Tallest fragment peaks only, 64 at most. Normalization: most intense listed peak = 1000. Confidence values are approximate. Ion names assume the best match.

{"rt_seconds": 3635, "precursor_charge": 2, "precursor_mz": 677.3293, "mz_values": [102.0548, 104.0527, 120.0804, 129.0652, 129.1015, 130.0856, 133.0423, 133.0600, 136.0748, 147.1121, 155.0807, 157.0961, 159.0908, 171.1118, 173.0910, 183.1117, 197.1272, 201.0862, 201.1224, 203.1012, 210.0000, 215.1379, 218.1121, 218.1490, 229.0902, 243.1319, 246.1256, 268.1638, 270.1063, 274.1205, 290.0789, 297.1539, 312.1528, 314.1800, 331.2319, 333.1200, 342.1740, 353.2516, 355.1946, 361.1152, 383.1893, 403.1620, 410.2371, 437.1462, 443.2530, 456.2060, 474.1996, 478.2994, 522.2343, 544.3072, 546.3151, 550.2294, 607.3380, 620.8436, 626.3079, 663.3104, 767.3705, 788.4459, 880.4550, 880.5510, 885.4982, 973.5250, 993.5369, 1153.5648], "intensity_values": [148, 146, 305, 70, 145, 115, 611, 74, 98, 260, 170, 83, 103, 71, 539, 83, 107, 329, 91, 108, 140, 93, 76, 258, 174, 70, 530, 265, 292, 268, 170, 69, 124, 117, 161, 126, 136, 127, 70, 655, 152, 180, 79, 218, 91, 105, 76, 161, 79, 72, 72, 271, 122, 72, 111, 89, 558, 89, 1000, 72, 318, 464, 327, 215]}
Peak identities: 147.1121 y1 +K; 218.1490 y2 +A; 331.2319 y3 +I; 478.2994 y4 +F; 607.3380 y5 +E; 767.3705 y6 +C(+57.02); 880.4550 y7 +L; 993.5369 y8 +I; 1153.5648 y9 +C(+57.02); 201.0862 b2 +AE; 361.1152 b3 +C(+57.02); 474.1996 b4 +I; 129.1015 y1-H2O; 130.0856 y1-NH3; 201.1224 y2-NH3; 173.0910 a2; 333.1200 a3; 246.1256 int. C(+57.02)I-CO; 274.1205 int. C(+57.02)I; 290.0789 int. EC(+57.02); 403.1620 int. EC(+57.02)I; 437.1462 int. C(+57.02)EF; 550.2294 int. LC(+57.02)EF; 102.0548 imm E; 120.0804 imm F; 133.0423 imm C(cam)
Putative peptide: AEC(+57.02)ILC(+57.02)EFIAK
Reliability: 99%
Molecular formula: C59H96N14O18S2; Error: -2.1 ppm; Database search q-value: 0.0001; Source protein: Prosaposin-like (LOC116298099, A0A6P8I3B0); Position in protein: 178-188; Precursor neutral mass: 1352.644 Da

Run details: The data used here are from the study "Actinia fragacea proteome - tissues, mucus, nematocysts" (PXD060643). The sample analysed here came from Actinia fragacea. Experimental condition: extract: SDT buffer protein extract, trypsin digest. The protease used was trypsin. Setup: Q Exactive HF, HCD.